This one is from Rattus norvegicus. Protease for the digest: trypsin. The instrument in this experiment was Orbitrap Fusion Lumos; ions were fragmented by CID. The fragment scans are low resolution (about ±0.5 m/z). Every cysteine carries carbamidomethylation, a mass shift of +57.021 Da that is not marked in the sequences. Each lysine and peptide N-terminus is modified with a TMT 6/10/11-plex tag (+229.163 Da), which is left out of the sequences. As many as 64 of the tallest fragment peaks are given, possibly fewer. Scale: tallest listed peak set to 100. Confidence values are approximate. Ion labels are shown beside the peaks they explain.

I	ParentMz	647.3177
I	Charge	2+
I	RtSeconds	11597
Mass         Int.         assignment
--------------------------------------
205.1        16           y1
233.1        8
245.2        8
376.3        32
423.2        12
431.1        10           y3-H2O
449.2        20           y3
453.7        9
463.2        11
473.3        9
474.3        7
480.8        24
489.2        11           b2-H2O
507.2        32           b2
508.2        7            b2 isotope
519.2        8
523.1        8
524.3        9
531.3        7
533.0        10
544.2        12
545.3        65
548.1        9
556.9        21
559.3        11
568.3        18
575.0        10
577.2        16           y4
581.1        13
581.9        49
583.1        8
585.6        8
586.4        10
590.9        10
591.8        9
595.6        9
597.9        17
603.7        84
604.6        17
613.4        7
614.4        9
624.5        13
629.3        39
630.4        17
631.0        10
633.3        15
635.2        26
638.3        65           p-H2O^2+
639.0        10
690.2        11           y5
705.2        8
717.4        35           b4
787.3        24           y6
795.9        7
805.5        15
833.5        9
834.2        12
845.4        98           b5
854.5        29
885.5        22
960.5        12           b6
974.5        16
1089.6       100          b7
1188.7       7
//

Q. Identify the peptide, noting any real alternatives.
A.
  YNPLQDEW [0.99]

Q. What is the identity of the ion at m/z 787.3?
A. You are looking at y6 at m/z 787.3, which corresponds to the last 6 residues (PLQDEW), charge 1+.

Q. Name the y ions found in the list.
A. y1, y3, y4, y5 and y6.

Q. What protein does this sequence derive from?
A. Galactose-1-phosphate uridylyltransferase (Galt, P43424), residues 34 to 41.